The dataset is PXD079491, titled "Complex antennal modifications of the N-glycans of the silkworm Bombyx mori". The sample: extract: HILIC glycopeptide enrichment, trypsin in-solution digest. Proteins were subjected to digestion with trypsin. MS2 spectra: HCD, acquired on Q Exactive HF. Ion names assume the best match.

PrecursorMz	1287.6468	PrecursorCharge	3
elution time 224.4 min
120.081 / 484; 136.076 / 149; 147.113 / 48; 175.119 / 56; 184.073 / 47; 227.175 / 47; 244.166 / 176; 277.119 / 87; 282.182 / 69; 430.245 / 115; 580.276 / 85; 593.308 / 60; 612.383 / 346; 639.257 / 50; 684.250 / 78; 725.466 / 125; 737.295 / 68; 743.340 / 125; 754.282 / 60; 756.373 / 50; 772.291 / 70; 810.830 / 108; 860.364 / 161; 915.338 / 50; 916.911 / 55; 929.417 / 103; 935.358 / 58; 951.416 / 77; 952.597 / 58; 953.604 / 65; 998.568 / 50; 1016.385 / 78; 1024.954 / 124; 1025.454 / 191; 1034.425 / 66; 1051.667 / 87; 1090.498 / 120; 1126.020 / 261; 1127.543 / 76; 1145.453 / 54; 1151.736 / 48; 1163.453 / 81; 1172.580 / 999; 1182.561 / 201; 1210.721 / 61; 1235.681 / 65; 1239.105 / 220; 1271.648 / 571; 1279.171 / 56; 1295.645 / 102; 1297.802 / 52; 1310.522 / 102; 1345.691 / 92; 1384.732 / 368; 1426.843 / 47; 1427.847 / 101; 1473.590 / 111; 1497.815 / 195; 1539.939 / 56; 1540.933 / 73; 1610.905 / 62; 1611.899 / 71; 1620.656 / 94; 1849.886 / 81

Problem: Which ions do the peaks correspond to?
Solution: [(120.08, "F immonium"), (136.08, "Y immonium"), (147.11, "y1"), (227.18, "internal LI"), (244.17, "y2"), (277.12, "b2"), (430.25, "y3"), (580.28, "internal PATFY"), (593.31, "y4"), (684.25, "b5"), (743.34, "internal PATFYY"), (756.37, "y5"), (915.34, "b8"), (1016.39, "b9"), (1145.45, "b10-H2O"), (1163.45, "b10"), (1172.58, "y9"), (1271.65, "y10"), (1310.52, "b11"), (1384.73, "y11"), (1473.59, "b12"), (1497.82, "y12"), (1610.91, "y13"), (1611.90, "y13 M+1"), (1620.66, "b13")]

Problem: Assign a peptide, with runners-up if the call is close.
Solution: FEYDESGSTFFYFVLSFLALILVPATFYYWPK [0.99]

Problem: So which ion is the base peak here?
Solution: The peak at m/z 1172.580 is assigned to y9, which represents the last 9 residues (PATFYYWPK), charge 1+.

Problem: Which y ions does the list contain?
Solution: y1, y2, y3, y4, y5, y9, y10, y11, y12 and y13.

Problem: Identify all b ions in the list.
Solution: b2, b5, b8, b9, b10, b11, b12 and b13.

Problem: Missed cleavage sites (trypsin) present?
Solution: No site was missed.